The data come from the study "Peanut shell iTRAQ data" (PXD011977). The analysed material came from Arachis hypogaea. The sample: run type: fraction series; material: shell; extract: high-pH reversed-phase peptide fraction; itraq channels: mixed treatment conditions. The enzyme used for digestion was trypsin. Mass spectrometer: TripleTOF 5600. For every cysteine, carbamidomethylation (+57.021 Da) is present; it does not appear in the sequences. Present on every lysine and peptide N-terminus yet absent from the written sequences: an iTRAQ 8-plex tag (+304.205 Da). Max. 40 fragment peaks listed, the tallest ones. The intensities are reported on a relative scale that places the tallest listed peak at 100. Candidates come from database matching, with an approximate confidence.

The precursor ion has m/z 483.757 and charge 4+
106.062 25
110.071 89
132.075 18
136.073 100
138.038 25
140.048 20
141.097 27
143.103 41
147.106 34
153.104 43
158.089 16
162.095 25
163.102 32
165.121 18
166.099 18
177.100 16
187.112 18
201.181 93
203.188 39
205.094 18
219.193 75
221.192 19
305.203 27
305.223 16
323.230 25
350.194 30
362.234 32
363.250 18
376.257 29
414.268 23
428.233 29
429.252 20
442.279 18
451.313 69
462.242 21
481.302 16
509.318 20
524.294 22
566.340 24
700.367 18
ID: HQEVGFGGSYDK (0.90)
PTMs: only the fixed ones; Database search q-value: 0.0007; Order taken from the database: Q2-E3, V4-G5, F6-Y10
Ions assigned: {"451.313": "y1", "566.340": "y2", "442.279": "b1", "350.194": "b3++", "428.233": "b5++", "414.268": "a1", "110.071": "immonium H", "136.073": "immonium Y"}